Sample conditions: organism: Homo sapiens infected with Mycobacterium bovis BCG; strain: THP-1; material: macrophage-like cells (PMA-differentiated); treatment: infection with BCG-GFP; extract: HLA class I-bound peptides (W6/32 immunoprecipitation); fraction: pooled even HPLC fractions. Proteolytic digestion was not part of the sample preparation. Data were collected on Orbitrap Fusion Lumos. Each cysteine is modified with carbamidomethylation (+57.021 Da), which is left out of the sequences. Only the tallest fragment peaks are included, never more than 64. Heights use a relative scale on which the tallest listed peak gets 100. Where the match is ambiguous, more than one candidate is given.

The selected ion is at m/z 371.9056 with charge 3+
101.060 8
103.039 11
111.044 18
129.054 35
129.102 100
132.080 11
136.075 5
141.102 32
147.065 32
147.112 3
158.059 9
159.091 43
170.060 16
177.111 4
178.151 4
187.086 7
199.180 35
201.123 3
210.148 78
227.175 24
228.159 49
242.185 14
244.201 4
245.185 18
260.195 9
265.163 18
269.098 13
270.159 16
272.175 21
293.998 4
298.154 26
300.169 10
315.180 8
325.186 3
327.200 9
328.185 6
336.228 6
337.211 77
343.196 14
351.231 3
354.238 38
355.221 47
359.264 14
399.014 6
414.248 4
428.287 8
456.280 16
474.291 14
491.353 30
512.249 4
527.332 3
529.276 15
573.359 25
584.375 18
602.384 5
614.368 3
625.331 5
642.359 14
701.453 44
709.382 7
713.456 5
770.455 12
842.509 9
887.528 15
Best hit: LLWKVDLKV
Confidence: high, 99%
Alternative assignments: none
Chemical formula: C55H92N12O12
Error: -0.7 ppm
Intensity explained: 20%
Bonds covered: 5 of 8
Protein: Bridge-like lipid transfer protein family member 2 (BLTP2, Q14667)
Residues: 570-578
Observed mass: 1112.695 Da
Order taken from the database: L7-V9
Peak annotations:
immonium W: 159.09
a2: 199.18
b2: 227.18
y6^2: 351.23
y3: 359.26
y4-H2O: 456.28
y4: 474.29
y5: 573.36
y6: 701.45
y7: 887.53